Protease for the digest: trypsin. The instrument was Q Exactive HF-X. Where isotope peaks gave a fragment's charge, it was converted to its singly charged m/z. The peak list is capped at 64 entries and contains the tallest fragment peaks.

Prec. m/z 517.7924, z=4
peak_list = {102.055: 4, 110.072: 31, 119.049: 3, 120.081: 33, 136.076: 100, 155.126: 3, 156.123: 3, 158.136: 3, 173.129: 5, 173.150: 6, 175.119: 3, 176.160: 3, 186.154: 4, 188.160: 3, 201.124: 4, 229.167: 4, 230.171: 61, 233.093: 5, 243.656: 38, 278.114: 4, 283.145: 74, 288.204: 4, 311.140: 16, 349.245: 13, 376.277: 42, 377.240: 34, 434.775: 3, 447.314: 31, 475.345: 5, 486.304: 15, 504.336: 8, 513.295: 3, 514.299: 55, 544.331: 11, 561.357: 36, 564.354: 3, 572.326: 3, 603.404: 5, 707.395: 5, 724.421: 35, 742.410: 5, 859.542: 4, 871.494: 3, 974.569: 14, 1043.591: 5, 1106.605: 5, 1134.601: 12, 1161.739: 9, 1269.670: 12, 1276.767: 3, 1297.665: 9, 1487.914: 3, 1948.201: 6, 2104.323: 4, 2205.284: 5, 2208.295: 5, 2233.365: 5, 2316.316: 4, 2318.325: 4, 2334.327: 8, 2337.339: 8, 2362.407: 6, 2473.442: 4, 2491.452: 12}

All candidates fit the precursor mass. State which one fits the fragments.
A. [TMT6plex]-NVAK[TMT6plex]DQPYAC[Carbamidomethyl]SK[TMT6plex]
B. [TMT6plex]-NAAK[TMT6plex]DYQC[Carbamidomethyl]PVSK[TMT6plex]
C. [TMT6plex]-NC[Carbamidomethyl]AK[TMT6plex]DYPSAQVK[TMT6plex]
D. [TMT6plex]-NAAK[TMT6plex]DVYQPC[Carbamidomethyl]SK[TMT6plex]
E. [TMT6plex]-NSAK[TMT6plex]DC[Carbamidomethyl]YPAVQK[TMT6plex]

[TMT6plex]-NSAK[TMT6plex]DC[Carbamidomethyl]YPAVQK[TMT6plex], choice E. Matched ions (b and y): 1 for A, 1 for B, 3 for C, 1 for D and 7 for E.

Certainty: 99%
Identified fragments: 136.076: imm Y; 230.171: cleaved tag; 376.277: y1; 504.336: y2; 513.295: parent-H2O++++; 544.331: internal AK[TMT6plex]D; 603.404: y3; 859.542: b4; 974.569: b5; 1106.605: a6; 1134.601: b6; 1269.670: a7; 1297.665: b7